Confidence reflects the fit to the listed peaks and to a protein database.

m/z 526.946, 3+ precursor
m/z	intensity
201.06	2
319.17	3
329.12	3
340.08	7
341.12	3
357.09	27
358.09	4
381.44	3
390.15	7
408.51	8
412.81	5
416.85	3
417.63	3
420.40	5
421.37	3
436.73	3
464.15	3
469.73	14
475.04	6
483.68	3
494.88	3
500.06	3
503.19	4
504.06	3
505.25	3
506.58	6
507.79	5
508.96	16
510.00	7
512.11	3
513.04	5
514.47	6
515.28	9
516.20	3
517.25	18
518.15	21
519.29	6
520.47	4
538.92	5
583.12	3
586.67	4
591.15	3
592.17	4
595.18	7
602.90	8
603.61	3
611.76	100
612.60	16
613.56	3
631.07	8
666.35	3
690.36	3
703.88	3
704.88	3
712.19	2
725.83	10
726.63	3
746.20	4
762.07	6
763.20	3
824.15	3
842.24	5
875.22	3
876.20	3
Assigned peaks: 319.17 [y3] | 390.15 [y4] | 503.19 [y5] | 746.20 [y7] | 611.76 [y11²⁺] | 725.83 [y13²⁺] | 357.09 [b3] | 591.15 [b5] | 329.12 [a3] | 358.09 [b3 M+1]
Suggested sequence: KLDPHLEDQLASGR
Assignment confidence: 99%
Mods: none
Formula: C67H111N21O23
Share of listed intensity explained: 36%

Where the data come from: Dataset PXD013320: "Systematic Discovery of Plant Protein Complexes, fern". This one is from Ceratopteris richardii. Experimental condition: run type: fraction series; material: frond extract; extract: native extract, size exclusion chromatography. Digested with trypsin. Which instrument? Orbitrap Fusion. Expect fragment mass errors of up to 0.5 m/z.